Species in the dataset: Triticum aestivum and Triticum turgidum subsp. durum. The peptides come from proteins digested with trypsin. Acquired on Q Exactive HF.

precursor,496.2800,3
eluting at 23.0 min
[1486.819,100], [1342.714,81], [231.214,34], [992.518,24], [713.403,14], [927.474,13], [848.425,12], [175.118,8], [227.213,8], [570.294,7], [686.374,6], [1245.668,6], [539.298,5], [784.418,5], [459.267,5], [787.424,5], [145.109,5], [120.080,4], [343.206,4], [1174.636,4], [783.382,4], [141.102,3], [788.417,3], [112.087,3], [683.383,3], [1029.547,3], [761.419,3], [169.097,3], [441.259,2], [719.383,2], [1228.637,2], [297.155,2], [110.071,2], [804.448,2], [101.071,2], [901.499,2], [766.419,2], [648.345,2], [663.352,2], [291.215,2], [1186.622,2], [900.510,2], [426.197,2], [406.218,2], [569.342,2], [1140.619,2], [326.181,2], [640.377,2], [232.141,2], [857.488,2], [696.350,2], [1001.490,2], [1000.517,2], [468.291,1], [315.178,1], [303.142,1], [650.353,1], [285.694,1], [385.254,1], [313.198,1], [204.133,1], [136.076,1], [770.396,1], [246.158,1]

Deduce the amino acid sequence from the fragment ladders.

Converting the precursor at m/z 496.2800 (3+) to neutral mass gives 1485.818 Da.

Here is the y series, read from the C-terminus and starting from water plus a proton (19.018):
y1 175.118: +156.100 = R
y2 246.158: +71.040 = A
y3 343.206: +97.048 = P
y? 804.448: +461.242 = an unread stretch
y? 1174.636: +370.188 = an unread stretch
y? 1245.668: +71.032 = A
How far from the last y ion to MH+? 241.16 = P with the terminal +144.10

b ladder, read from the N-terminal end, beginning with a proton (1.007):
b2 313.198: +312.191 = maybe A + P, after taking off the terminal +144.10; order not shown
b3 441.259: +128.061 = Q
b4 570.294: +129.035 = E
b5 683.383: +113.089 = L/I
b6 784.418: +101.035 = T

Joining the ladders at b 784.418 and y 343.206: 360.21 = an unread stretch

Putting the steps together: (+144.10)-PAQELT[360.21 Da]PAR. This is not a full sequence. Mass does not tell L from I, so L stands for either.

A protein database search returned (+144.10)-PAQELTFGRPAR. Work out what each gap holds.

- FGR: calculated 360.191, observed 360.21
Calculated mass 1485.817 Da; observed 1485.818 Da.

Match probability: 0.99
Explained peaks: 101.07 Q immonium, 112.09 R-NH3 immonium, 120.08 F immonium, 145.11 cleaved tag, 175.12 y1, 246.16 y2, 313.20 b2, 326.18 y3-NH3, 343.21 y3, 441.26 b3, 459.27 y8^2, 539.30 y5-NH3, 570.29 b4, 648.35 b11-NH3^2, 683.38 b5, 686.37 y6-NH3, 766.42 b6-H2O, 784.42 b6, 787.42 y7-NH3, 804.45 y7, 900.51 y8-NH3, 1029.55 y9-NH3, 1174.64 y10, 1228.64 y11-NH3, 1245.67 y11, 1486.82 parent